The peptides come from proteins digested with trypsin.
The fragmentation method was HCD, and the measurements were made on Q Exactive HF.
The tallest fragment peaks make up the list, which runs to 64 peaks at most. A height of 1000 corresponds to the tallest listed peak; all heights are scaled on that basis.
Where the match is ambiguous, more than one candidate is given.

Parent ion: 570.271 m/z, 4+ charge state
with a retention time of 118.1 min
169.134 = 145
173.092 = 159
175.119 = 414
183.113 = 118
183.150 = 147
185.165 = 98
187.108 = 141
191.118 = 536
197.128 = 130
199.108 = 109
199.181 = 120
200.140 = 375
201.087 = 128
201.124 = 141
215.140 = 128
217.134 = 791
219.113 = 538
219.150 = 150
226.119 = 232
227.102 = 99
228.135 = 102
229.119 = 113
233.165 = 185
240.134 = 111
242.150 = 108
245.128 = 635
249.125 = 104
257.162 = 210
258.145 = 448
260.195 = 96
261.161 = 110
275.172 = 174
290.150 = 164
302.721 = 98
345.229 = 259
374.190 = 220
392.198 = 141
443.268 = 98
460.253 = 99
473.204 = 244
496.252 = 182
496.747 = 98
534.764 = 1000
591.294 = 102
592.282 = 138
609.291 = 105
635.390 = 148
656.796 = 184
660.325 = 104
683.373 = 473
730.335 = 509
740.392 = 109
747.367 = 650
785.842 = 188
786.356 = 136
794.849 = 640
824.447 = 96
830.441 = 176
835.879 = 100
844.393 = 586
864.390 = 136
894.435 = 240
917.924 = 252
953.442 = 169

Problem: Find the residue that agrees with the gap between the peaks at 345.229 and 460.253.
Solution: Measured gap 115.024 versus residue mass 115.027: a match to aspartate (D).

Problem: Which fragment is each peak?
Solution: [(175.119, "y1"), (345.229, "y3"), (460.253, "y4"), (660.325, "y6"), (534.764, "y9^2"), (592.282, "y10^2"), (656.796, "y11^2"), (730.335, "y12^2"), (794.849, "y13^2"), (844.393, "y14^2"), (917.924, "y15^2"), (953.442, "y16^2"), (226.119, "b3"), (591.294, "b6"), (257.162, "y2-NH3"), (785.842, "y13-H2O^2"), (835.879, "y14-NH3^2"), (290.150, "int(AFA)")]

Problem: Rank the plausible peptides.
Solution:
- GPAFAFVEFEDHRDAEDAVR - 99%

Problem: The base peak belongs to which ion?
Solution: m/z 534.764 is due to y9^2, that is, the last 9 residues (HRDAEDAVR), charge 2+.

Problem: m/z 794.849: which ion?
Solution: The ion y13^2 accounts for m/z 794.849: the last 13 residues (EFEDHRDAEDAVR), charge 2+.